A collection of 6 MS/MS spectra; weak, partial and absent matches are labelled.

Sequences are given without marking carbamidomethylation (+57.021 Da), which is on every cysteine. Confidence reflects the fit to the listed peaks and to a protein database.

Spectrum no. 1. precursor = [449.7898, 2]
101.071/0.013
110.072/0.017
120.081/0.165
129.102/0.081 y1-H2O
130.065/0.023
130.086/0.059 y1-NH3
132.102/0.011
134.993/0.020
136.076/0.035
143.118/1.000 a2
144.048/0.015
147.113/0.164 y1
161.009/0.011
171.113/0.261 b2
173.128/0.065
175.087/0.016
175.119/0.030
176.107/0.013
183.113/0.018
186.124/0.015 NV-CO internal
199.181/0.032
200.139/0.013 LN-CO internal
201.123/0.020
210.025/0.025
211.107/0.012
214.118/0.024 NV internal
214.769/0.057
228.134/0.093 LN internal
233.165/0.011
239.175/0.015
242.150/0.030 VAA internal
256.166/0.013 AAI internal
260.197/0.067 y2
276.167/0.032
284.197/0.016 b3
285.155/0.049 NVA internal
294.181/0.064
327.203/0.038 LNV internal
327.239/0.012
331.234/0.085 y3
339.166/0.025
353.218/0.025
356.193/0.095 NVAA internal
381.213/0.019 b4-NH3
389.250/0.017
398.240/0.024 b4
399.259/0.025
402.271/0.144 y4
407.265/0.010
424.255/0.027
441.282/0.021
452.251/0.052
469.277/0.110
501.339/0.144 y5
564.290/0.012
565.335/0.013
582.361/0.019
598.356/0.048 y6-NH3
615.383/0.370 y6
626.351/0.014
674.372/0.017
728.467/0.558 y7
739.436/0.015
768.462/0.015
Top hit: GILNVAAIK - confident, 98%

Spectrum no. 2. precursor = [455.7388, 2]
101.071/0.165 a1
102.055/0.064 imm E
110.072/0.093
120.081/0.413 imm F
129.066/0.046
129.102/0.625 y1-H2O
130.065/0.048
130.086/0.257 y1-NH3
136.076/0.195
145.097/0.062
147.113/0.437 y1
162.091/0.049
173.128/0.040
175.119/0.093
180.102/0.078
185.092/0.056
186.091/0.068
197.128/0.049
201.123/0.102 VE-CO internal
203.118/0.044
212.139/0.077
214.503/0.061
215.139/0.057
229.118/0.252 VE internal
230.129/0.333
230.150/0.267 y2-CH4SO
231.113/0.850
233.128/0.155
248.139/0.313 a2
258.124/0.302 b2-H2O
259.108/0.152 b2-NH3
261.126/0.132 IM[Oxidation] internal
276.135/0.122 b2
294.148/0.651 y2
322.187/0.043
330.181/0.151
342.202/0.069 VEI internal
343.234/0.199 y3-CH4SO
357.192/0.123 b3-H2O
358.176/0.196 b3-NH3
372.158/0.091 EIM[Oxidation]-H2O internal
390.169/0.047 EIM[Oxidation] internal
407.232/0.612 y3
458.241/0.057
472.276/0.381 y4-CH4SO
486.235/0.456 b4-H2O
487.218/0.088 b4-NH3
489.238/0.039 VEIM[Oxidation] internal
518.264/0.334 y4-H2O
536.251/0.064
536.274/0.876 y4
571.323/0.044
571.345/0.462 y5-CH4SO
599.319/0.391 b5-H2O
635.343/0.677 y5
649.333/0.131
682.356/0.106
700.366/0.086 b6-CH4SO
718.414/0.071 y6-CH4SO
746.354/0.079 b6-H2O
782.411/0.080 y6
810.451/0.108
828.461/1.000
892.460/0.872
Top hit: QFVEIM[Oxidation]K - confident, 98%

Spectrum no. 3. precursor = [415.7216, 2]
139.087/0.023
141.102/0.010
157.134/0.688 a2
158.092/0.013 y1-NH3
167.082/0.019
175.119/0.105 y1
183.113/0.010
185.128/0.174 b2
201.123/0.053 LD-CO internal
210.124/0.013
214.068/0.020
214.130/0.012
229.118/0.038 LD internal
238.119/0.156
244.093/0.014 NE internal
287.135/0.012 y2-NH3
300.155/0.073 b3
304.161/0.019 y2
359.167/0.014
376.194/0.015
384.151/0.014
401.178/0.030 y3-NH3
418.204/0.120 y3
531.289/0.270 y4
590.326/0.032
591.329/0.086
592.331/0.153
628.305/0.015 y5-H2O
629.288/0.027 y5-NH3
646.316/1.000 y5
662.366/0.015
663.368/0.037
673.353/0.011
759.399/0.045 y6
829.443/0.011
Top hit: ALDINER - fairly confident, 95%

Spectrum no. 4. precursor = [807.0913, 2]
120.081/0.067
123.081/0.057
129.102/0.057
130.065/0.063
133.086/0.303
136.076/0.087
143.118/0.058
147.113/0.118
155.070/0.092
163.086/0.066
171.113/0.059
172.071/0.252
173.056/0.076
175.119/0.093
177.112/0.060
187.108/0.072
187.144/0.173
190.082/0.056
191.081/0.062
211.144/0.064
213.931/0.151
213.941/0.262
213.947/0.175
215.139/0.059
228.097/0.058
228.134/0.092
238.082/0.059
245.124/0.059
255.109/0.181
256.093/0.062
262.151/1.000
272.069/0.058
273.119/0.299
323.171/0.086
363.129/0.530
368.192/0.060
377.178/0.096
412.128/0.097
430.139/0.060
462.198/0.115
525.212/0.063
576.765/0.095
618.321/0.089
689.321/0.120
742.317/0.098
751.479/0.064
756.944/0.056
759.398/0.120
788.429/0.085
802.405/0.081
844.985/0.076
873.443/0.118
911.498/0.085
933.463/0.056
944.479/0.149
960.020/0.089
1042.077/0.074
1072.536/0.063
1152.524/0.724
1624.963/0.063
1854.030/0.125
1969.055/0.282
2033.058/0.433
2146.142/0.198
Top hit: none found

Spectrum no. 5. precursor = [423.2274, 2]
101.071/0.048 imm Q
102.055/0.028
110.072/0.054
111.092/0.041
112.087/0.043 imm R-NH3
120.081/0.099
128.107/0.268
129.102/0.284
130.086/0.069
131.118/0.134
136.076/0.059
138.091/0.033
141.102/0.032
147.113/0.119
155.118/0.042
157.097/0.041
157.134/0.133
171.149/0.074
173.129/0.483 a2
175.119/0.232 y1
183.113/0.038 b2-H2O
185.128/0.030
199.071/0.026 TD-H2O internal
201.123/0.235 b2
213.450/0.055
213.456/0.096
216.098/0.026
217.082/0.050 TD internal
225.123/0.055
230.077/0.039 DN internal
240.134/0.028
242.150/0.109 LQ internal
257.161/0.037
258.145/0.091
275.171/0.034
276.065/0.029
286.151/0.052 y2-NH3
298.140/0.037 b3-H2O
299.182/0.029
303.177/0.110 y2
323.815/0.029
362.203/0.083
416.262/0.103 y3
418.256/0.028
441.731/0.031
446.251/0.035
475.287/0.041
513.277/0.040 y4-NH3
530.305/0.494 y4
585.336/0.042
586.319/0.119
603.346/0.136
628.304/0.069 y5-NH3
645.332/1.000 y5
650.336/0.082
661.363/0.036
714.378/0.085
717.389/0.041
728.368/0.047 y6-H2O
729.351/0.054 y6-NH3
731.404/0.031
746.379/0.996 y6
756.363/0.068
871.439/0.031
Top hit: VTDNLQR - fairly confident, 95%

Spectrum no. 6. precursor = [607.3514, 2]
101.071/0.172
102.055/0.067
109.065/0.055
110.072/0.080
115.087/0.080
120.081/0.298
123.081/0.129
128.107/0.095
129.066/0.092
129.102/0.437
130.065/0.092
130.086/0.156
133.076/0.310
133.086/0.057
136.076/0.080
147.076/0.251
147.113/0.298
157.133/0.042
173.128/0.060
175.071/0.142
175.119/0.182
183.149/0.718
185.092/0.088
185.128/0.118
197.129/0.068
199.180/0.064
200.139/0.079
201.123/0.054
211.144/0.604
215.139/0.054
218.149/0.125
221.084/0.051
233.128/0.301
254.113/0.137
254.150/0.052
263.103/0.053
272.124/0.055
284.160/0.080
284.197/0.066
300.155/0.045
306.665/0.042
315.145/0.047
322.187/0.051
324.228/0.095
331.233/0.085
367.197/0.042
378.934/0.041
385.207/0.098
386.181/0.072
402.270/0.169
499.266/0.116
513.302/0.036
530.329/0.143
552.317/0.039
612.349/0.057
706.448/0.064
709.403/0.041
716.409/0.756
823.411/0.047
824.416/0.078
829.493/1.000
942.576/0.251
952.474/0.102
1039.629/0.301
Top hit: no confident match

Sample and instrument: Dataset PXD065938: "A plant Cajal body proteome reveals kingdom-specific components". The sample analysed here came from Nicotiana benthamiana. The study isolates plant Cajal bodies from Nicotiana benthamiana leaves by fluorescence-activated nuclei and particle sorting of coilin-GFP-labelled particles and profiles them by label-free proteomics against nuclear input and negative-control samples. TurboID proximity labelling with Cajal body proteins as baits, against free TurboID, complements the isolated proteome. The deposited runs are search-engine peak list partitions, each pooling spectra from all samples of one experiment. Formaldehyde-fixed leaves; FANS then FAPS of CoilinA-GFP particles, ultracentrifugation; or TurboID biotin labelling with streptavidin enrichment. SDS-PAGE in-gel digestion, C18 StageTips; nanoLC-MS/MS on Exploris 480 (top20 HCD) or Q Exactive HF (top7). Protease: trypsin. The software merged each recognised isotope cluster into one peak at charge 1.